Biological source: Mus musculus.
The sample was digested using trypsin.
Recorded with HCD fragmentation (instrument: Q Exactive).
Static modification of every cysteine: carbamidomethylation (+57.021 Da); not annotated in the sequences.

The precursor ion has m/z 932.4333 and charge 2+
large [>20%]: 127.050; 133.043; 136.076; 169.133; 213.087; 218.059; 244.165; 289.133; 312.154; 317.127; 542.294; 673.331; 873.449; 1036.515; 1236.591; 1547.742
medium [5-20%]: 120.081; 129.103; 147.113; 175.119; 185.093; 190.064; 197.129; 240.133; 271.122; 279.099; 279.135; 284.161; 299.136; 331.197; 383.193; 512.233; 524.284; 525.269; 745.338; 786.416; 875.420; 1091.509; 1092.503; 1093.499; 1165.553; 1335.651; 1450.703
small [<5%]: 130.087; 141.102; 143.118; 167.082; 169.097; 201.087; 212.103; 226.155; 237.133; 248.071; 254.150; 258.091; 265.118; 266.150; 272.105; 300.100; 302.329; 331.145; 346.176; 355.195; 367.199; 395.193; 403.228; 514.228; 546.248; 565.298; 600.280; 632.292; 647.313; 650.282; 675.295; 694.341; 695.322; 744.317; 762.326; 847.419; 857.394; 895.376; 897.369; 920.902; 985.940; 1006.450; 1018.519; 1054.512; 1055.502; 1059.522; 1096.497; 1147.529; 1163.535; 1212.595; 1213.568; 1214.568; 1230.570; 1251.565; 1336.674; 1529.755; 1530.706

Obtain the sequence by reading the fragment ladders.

The precursor sits at m/z 932.4333 with charge 2+, so the neutral mass is 1862.852 Da.

Take water plus a proton (19.018) as the start and read the y series from the C-terminus:
y1 147.113: +128.095 = K
y2 244.165: +97.052 = P
y3 331.197: +87.032 = S
y5 542.294: +211.097 = a gap (could be N + P, in either order)
y6 673.331: +131.037 = M
y7 786.416: +113.085 = L/I
y8 873.449: +87.033 = S
y9 1036.515: +163.066 = Y
y10 1165.553: +129.038 = E
y11 1236.591: +71.038 = A
y12 1335.651: +99.060 = V
y14 1547.742: +212.091 = a gap (could be D + P, in either order)
MH+ minus the last y ion: 316.12 = a gap (could be C(+57.02) + R, in either order)

b series, reading in from the N-terminus, initial value a proton (1.007):
b2 218.059: +217.052 = a gap (could be C(+57.02) + G, in either order)
b3 317.127: +99.068 = V

Putting the steps together: [gap 217.052]V[gap 212.091]VAEYSLM[gap 211.097]SPK. This is not a full sequence. Leu and Ile weigh the same, so both are written L.

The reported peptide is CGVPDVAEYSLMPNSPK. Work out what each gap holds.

The gap of 217.052 is C(+57.02)G, calculated 217.052.
The gap of 212.091 is PD, calculated 212.080.
The gap of 211.097 is PN, calculated 211.096.
The peptide's calculated mass is 1862.854 Da.

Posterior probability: 99%
Annotated peaks:
y(1)-H2O	129.103
y(1)-NH3	130.087
a(1)	133.043
immonium Y	136.076
y(1)	147.113
internal SP-H2O	167.082
internal VP-CO	169.133
internal SP	185.093
a(2)	190.064
internal VP	197.129
internal AE	201.087
internal PN	212.103
internal PD	213.087
b(2)	218.059
y(2)-H2O	226.155
y(2)	244.165
internal GVP	254.150
a(3)	289.133
internal PNS	299.136
internal VPD	312.154
b(3)	317.127
y(3)	331.197
internal PDVA	383.193
internal PDVAE	512.233
y(5)-H2O	524.284
y(5)-NH3	525.269
y(5)	542.294
y(6)	673.331
internal PDVAEY	675.295
y(7)	786.416
y(8)	873.449
y(9)	1036.515
y(10)	1165.553
y(11)	1236.591
y(12)	1335.651
y(14)-NH3	1530.706
y(14)	1547.742